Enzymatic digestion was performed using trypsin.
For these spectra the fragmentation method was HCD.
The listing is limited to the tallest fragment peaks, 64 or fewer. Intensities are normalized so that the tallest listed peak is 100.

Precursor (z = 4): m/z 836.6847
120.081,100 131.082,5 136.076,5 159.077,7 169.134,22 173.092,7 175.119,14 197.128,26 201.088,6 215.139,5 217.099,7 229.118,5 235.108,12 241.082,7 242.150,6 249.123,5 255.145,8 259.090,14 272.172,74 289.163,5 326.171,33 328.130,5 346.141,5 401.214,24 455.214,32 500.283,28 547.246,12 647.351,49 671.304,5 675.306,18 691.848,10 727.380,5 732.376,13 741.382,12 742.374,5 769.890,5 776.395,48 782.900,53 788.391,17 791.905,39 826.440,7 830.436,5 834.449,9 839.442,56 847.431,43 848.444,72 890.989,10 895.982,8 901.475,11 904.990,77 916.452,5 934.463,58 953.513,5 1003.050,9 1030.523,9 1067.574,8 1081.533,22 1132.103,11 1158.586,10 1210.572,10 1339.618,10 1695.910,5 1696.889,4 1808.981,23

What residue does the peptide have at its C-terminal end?
That is arginine (R).

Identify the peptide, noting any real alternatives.
1. LTAEQAHFFLHSVTLIPVEEFSAEFVEPR: 98%

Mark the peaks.
mz,ion
175.12,y1
272.17,y2
401.21,y3
500.28,y4
647.35,y5
776.40,y6
847.43,y7
934.46,y8
1081.53,y9
1210.57,y10
1339.62,y11
215.14,b2
1158.59,b10
691.85,b12²⁺
741.38,b13²⁺
791.91,b14²⁺
848.44,b15²⁺
1808.98,b16
904.99,b16²⁺
953.51,b17²⁺
1003.05,b18²⁺
1067.57,b19²⁺
1132.10,b20²⁺
255.15,y2-NH3
916.45,y8-H2O
197.13,b2-H2O
732.38,b13-H2O²⁺
782.90,b14-H2O²⁺
839.44,b15-H2O²⁺
895.98,b16-H2O²⁺
131.08,internal SA-CO
159.08,internal SA
173.09,internal TA
201.09,internal AE
217.10,internal FS-H2O
229.12,internal VE
235.11,internal FS
241.08,internal EE-H2O
259.09,internal EE
326.17,internal PVE
455.21,internal PVEE
120.08,imm(F)

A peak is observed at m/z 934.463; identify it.
What appears at m/z 934.463 is y8, namely the last 8 residues (SAEFVEPR), charge 1+.

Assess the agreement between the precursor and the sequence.
The m/z should be 836.6804 in theory, so the error is +5.1 ppm.